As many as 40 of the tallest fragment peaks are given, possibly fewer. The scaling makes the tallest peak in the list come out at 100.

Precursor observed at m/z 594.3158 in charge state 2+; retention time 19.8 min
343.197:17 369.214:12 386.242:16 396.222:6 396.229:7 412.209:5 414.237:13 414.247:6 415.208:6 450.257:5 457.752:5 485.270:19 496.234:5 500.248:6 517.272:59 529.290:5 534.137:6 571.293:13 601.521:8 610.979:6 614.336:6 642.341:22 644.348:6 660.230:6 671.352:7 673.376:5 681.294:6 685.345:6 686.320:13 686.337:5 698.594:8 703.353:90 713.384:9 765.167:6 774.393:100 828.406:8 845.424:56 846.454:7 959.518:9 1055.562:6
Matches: {"ASALAAWGGKAAN": "good"}
Molecular formula: C52H82N16O16; Calculated monoisotopic mass: 1186.6095 Da; Precursor mass error: +6.4 ppm; Intensity explained: 69%; Bonds covered: 5 of 12; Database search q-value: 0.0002; Protein match: Fructose-bisphosphate aldolase B (Aldob, Q91Y97); Position in protein: 308-320; Organism: Mus musculus
Fragment matches:
ion	m/z
y8	774.393
y7	703.353
y6	517.272
y9	845.424
b6	485.270
b4	343.197
a5	386.242
b5	414.237
y7-NH3	686.320
y9-NH3	828.406
b7	671.352
b5-H2O	396.222
y6-NH3	500.248
b12	1055.562

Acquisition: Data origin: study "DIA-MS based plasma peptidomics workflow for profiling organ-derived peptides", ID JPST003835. Sample species: Mus musculus. Sample details: material: liver; extract: endogenous peptide extract. Sample preparation did not include digestion with a protease. MS used: timsTOF HT.